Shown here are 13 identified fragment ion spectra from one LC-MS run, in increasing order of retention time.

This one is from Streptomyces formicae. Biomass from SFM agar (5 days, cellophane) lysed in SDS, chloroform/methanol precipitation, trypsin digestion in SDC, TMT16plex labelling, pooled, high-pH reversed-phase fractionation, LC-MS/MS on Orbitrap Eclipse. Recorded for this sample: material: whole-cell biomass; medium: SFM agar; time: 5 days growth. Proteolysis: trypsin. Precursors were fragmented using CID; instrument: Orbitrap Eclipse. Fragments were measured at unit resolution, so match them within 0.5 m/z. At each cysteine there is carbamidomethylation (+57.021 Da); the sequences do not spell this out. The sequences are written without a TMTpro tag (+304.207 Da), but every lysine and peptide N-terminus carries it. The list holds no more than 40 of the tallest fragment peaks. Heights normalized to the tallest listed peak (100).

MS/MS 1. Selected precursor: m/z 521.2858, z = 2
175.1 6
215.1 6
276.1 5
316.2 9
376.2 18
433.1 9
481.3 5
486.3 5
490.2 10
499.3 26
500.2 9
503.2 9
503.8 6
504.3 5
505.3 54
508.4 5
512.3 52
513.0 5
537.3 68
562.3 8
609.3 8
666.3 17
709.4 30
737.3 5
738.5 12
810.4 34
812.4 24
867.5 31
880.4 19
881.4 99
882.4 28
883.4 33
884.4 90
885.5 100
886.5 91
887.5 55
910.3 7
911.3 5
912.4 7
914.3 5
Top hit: AEGFTGR
Chance of being right: 99%
Other possibilities: -
Modifications: only the fixed ones; Elemental formula: C39[13C]7H73N11[15N]2O14; Calculated monoisotopic mass: 1040.5575 Da; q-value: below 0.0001
Matched peaks: y1 = 175.1, y2-NH3 = 215.1, y3-NH3 = 316.2, b1 = 376.2, b2 = 505.3, parent-H2O 2+ = 512.3, y5 = 537.3, b3 = 562.3, y6 = 666.3, b4 = 709.4, b5 = 810.4, b6 = 867.5

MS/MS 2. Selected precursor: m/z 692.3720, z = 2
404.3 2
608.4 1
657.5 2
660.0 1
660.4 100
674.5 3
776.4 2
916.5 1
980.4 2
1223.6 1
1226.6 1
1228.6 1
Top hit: VGM[Oxidation]PYVNQR
Chance of being right: 90%
Other possibilities: -
Modifications: oxidation on M3; Elemental formula: C54[13C]7H99N15[15N]2O17S; Calculated monoisotopic mass: 1382.7301 Da; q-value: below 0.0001; Taxon: Streptomyces formicae
Matched peaks: b1 = 404.3, b3 = 608.4, y8 = 980.4

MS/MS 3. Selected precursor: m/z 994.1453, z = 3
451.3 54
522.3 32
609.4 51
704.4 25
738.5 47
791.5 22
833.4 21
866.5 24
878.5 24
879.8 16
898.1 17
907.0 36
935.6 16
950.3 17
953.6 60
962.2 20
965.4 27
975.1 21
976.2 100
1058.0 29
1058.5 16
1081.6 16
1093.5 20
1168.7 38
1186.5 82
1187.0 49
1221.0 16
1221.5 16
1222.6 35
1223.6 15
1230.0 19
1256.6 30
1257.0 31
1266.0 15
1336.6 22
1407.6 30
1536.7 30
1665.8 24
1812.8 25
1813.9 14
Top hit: TEQQSSQENAEEFSQSQESAK
Chance of being right: 99%
Other possibilities: -
Modifications: only the fixed ones; Elemental formula: C110[13C]14H196N30[15N]4O50; Calculated monoisotopic mass: 2979.4191 Da; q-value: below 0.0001; Taxon: Streptomyces formicae
Matched peaks: y1 = 451.3, y2 = 522.3, y3 = 609.4, b10 2+ = 704.4, y4 = 738.5, b4 = 791.5, b12 2+ = 833.4, y5 = 866.5, b5 = 878.5, y13 2+ = 879.8, b13-H2O 2+ = 898.1, b13 2+ = 907.0, y14-H2O 2+ or y6-H2O = 935.6, b14 2+ = 950.3, y6 = 953.6, b6 = 965.4, b16 2+ = 1058.0, y7 = 1081.6, b7 = 1093.5, y8 = 1168.7, b18 2+ = 1186.5, b19-H2O 2+ = 1221.0, b8 = 1222.6, b19 2+ = 1230.0, b20-H2O 2+ = 1256.6, b20 2+ = 1266.0, b9 = 1336.6, b10 = 1407.6, b11 = 1536.7, b12 = 1665.8, b13 = 1812.8, b13 13C = 1813.9

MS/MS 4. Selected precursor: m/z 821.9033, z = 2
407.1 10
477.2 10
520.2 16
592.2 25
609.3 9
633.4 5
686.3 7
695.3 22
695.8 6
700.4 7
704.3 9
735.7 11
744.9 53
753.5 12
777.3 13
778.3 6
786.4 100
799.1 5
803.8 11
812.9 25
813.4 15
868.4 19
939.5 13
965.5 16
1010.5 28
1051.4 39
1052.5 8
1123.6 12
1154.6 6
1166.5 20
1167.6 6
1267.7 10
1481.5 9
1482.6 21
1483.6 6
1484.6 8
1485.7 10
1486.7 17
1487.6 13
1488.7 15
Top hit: GDDGEVYNLGSGR
Chance of being right: 90%
Other possibilities: -
Modifications: only the fixed ones; Elemental formula: C62[13C]7H108N18[15N]2O26; Calculated monoisotopic mass: 1641.7919 Da; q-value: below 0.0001; Taxon: Streptomyces formicae
Matched peaks: b2 = 477.2, b3 = 592.2, b5 = 778.3, parent-H2O 2+ = 812.9, y10 = 1051.4, y10 13C = 1052.5, b8 = 1154.6, y11 = 1166.5, y11 13C = 1167.6, b9 = 1267.7

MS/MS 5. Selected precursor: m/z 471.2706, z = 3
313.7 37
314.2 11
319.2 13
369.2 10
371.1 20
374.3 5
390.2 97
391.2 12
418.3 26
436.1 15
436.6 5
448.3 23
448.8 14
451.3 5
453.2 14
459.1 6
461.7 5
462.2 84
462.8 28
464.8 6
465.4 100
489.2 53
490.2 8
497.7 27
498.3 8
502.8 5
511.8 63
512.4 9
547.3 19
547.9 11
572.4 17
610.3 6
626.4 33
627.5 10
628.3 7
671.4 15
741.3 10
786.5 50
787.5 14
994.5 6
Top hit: LPGVDHVAGSR
Chance of being right: 99%
Other possibilities: -
Modifications: only the fixed ones; Elemental formula: C55[13C]7H103N17[15N]2O18; Calculated monoisotopic mass: 1410.7904 Da; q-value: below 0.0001; Taxon: Streptomyces formicae
Matched peaks: y6 2+ = 313.7, y3 = 319.2, y7 2+ = 371.1, y4 = 390.2, y4 13C = 391.2, b1 = 418.3, b6-H2O 2+ = 453.2, b6 2+ = 462.2, parent-H2O 3+ = 465.4, y5 = 489.2, y5 13C = 490.2, y10 2+ = 497.7, b7-H2O 2+ = 502.8, b7 2+ = 511.8, b8 2+ = 547.3, b3 = 572.4, b10-H2O 2+ = 610.3, y6 = 626.4, y6 13C = 627.5, b4 = 671.4, y7 = 741.3, b5 = 786.5, b5 13C = 787.5, y10 = 994.5

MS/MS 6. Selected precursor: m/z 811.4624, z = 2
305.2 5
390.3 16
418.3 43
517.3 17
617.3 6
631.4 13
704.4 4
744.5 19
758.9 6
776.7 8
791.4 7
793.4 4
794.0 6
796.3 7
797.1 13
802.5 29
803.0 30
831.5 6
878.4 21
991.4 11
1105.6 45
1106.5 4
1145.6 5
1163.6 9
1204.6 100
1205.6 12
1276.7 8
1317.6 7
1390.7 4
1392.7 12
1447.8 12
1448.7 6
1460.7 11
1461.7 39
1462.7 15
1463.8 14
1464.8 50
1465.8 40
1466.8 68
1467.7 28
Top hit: IVNLSSSSALGNR
Chance of being right: 99%
Other possibilities: -
Modifications: only the fixed ones; Elemental formula: C62[13C]7H121N19[15N]2O23; Calculated monoisotopic mass: 1620.9120 Da; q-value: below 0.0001; Taxon: Streptomyces formicae
Matched peaks: a1 = 390.3, b1 = 418.3, b2 = 517.3, y6 = 617.3, b3 = 631.4, y7 = 704.4, b4 = 744.5, y8 = 791.4, parent-H2O 2+ = 802.5, b5 = 831.5, y9 = 878.4, y10 = 991.4, y11 = 1105.6, y11 13C = 1106.5, b9-H2O = 1145.6, b9 = 1163.6, y12 = 1204.6, y12 13C = 1205.6, b10 = 1276.7, b12 = 1447.8, b12 13C = 1448.7

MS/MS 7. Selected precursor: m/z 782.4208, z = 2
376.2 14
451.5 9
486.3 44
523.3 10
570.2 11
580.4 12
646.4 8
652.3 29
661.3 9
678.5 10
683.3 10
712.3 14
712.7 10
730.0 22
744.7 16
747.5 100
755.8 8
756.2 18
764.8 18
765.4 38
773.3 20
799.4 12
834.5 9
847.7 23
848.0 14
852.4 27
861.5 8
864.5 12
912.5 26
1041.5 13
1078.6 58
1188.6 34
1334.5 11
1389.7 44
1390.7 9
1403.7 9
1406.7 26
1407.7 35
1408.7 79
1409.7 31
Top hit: AFELSPEPVDR
Chance of being right: 99%
Other possibilities: -
Modifications: only the fixed ones; Elemental formula: C64[13C]7H111N15[15N]2O22; Calculated monoisotopic mass: 1562.8265 Da; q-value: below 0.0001; Taxon: Streptomyces formicae
Matched peaks: b1 = 376.2, y4 = 486.3, b2 = 523.3, b3 = 652.3, y6 = 712.3, b4-H2O = 747.5, b4 = 765.4, parent-H2O 2+ = 773.3, y7 = 799.4, b5-H2O = 834.5, b5 = 852.4, y8 = 912.5, y9 = 1041.5, b7 = 1078.6, y10 = 1188.6, b10 = 1389.7, b10 13C = 1390.7

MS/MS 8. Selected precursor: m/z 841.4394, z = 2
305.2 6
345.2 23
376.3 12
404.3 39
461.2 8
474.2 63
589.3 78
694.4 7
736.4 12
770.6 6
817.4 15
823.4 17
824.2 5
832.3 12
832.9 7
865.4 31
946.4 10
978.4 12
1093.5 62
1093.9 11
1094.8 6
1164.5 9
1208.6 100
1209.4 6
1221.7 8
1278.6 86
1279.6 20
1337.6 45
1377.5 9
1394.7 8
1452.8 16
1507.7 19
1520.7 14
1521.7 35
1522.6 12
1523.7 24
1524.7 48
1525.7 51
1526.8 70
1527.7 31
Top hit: VGGAFEIDDEGIR
Chance of being right: 99%
Other possibilities: -
Modifications: only the fixed ones; Elemental formula: C67[13C]7H117N17[15N]2O25; Calculated monoisotopic mass: 1680.8644 Da; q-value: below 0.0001; Taxon: Streptomyces formicae
Matched peaks: y3 = 345.2, a1 = 376.3, b1 = 404.3, b2 = 461.2, y4 = 474.2, y5 = 589.3, b5 = 736.4, y7 = 817.4, parent-H2O 2+ = 832.3, b6 = 865.4, y8 = 946.4, b7 = 978.4, y9 = 1093.5, y10 = 1164.5, b9 = 1208.6, y11 = 1221.7, y12 = 1278.6, y12 13C = 1279.6, b10 = 1337.6, b11 = 1394.7, b12 = 1507.7

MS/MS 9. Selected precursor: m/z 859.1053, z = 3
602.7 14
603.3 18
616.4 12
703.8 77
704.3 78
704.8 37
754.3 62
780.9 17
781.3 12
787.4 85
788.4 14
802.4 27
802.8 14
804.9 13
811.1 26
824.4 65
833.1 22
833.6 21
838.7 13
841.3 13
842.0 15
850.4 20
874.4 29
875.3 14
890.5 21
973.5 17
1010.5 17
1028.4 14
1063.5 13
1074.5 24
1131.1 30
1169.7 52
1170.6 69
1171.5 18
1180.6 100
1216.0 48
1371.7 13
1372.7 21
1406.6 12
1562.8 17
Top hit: YEHGVWQSDPVVGQQSWIR
Chance of being right: 90%
Other possibilities: -
Modifications: only the fixed ones; Elemental formula: C111[13C]7H172N30[15N]2O33; Calculated monoisotopic mass: 2574.2940 Da; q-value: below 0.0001; Taxon: Streptomyces formicae
Matched peaks: b7 2+ = 603.3, b9 2+ = 704.3, b11 2+ = 802.4, y7 = 874.4, y7 13C = 875.3, b5 = 890.5, y8 = 973.5, y10 = 1169.7, y12 = 1371.7, b9 = 1406.6

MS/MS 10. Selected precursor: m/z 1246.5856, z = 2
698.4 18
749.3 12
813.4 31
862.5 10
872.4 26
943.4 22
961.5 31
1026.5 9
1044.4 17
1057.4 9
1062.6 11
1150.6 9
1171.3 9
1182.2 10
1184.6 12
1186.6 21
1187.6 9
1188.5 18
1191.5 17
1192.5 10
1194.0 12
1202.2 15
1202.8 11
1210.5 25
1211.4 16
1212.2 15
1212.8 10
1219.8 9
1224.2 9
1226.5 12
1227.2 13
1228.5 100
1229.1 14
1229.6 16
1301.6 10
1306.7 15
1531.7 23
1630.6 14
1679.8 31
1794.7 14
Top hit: EEWLVTEDEEDDELSPPR
Chance of being right: 99%
Other possibilities: -
Modifications: only the fixed ones; Elemental formula: C101[13C]7H163N23[15N]2O42; Calculated monoisotopic mass: 2491.1563 Da; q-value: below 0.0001; Taxon: Streptomyces formicae
Matched peaks: y6 = 698.4, b3 = 749.3, y7 = 813.4, b4 = 862.5, y15 2+ = 872.4, b5 = 961.5, y9 = 1057.4, b6 = 1062.6, y10 = 1186.6, y10 13C = 1187.6, b7 = 1191.5, b7 13C = 1192.5, y11 = 1301.6, b8 = 1306.7, y13 = 1531.7, y14 = 1630.6, b11 = 1679.8, b12 = 1794.7

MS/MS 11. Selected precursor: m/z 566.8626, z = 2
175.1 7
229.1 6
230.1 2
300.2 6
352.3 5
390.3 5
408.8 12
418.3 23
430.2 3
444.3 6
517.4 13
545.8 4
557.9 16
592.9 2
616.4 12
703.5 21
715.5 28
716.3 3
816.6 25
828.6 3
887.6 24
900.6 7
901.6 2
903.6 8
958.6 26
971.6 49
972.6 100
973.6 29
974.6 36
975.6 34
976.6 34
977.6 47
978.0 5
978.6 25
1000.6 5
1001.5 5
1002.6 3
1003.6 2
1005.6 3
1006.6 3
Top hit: LVWLAAR
Chance of being right: 99%
Other possibilities: -
Modifications: only the fixed ones; Elemental formula: C48[13C]7H90N12[15N]2O11; Calculated monoisotopic mass: 1131.7089 Da; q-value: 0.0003; Taxon: Streptomyces formicae
Matched peaks: y1 = 175.1, y2-NH3 = 229.1, y3-NH3 = 300.2, a1 = 390.3, b1 = 418.3, y4 = 430.2, b2 = 517.4, parent-H2O 2+ = 557.9, y5 = 616.4, b3 = 703.5, y6 = 715.5, y6 13C = 716.3, b4 = 816.6, b5 = 887.6, b6 = 958.6

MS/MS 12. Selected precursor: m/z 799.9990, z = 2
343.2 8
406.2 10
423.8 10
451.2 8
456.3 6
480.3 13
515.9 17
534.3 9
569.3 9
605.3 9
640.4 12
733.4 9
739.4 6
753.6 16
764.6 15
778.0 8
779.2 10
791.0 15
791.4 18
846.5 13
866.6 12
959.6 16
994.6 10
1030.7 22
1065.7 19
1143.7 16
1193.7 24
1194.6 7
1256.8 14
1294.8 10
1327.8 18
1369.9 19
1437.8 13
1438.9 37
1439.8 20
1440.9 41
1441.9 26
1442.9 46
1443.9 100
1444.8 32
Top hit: TQAQLLALLAPR
Chance of being right: 99%
Other possibilities: -
Modifications: only the fixed ones; Elemental formula: C66[13C]7H128N18[15N]2O19; Calculated monoisotopic mass: 1597.9840 Da; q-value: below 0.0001; Taxon: Streptomyces formicae
Matched peaks: y3 = 343.2, b1 = 406.2, y4 = 456.3, b2 = 534.3, y5 = 569.3, b3 = 605.3, y6 = 640.4, b4 = 733.4, y7 = 753.6, parent-H2O 2+ = 791.0, b5 = 846.5, y8 = 866.6, b6 = 959.6, y9 = 994.6, b7 = 1030.7, y10 = 1065.7, b8 = 1143.7, y11 = 1193.7, y11 13C = 1194.6, b9 = 1256.8, b10 = 1327.8

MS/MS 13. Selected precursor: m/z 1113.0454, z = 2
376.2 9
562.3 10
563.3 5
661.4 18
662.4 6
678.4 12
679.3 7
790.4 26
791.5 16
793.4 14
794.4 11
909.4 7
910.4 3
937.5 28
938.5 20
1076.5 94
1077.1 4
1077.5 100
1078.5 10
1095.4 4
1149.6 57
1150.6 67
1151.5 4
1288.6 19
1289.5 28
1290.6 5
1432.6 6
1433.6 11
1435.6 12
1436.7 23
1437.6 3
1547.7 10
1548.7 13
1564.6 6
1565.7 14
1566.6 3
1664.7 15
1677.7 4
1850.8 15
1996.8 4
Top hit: AWVEFPDPADDEQVFR
Chance of being right: 99%
Other possibilities: -
Modifications: only the fixed ones; Elemental formula: C96[13C]7H146N22[15N]2O31; Calculated monoisotopic mass: 2224.0761 Da; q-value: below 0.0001
Matched peaks: b1 = 376.2, b2 = 562.3, b2 13C = 563.3, b3 = 661.4, b3 13C = 662.4, y5 = 678.4, y5 13C = 679.3, b4 = 790.4, b4 13C = 791.5, y6 = 793.4, a5 = 909.4, b5 = 937.5, b5 13C = 938.5, y9 = 1076.5, b7 = 1149.6, y11 = 1288.6, b10 = 1432.6, y12 = 1435.6, b11 or y13-NH3 = 1547.7, y13 = 1564.6